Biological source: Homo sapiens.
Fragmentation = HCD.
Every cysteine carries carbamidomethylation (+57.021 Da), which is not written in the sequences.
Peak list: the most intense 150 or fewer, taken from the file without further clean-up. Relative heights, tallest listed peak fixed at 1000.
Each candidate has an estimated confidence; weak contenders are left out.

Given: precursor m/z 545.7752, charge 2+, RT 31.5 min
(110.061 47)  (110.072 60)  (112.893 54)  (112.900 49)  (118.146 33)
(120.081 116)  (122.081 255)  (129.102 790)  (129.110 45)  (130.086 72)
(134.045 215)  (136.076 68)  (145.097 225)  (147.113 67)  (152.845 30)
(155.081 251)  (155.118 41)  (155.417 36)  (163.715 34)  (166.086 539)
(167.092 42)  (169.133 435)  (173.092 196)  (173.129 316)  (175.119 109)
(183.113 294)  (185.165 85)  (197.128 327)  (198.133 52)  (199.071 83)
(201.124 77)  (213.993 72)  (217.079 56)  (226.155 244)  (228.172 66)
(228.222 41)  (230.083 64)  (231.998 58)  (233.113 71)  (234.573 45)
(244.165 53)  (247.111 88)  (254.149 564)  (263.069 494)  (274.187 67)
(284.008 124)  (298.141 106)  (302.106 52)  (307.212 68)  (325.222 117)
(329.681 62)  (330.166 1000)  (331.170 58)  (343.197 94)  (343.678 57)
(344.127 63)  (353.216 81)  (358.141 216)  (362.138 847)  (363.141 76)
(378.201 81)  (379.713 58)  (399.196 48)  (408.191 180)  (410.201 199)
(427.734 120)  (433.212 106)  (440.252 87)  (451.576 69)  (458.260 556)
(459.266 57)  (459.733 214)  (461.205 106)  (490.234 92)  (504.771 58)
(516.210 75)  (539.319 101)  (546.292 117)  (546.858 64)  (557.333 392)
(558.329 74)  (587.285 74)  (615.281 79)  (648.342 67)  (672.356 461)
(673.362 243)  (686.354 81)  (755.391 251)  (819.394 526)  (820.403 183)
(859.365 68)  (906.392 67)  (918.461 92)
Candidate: ATVM[Oxidation]DVKPVD, near certain
Modifications: oxidation on M4; Theoretical neutral mass: 1089.5376 Da; Error: -1.6 ppm; Taxon: Homo sapiens; Measured neutral mass: 1089.536 Da; Residues the ladder does not order: A1-T2
Fragment annotation: y1 (134.045), y2 (233.113), y3 (330.166), y4 (458.260), y5 (557.333), y6 (672.356), y7 (819.394), y7^2 (410.201), y8 (918.461), y8^2 (459.733), b2 (173.092), y4-18 (440.252), y5-18 (539.319), y7-64 (755.391), y7-64^2 (378.201), y8-64^2 (427.734), b2-18 (155.081), b3-18 (254.149), b5-18 (516.210), b6-18 (615.281), a2 (145.097), a3 (244.165), internal VKP (325.222), internal DVK (343.197), internal VM[Oxidation]D (362.138), internal VM[Oxidation]DV (461.205), internal M[Oxidation]DVK (490.234), y3 13C (331.170), internal VM[Oxidation]D 13C (363.141), y4 13C (459.266), y6 13C (673.362), y7 13C (820.403)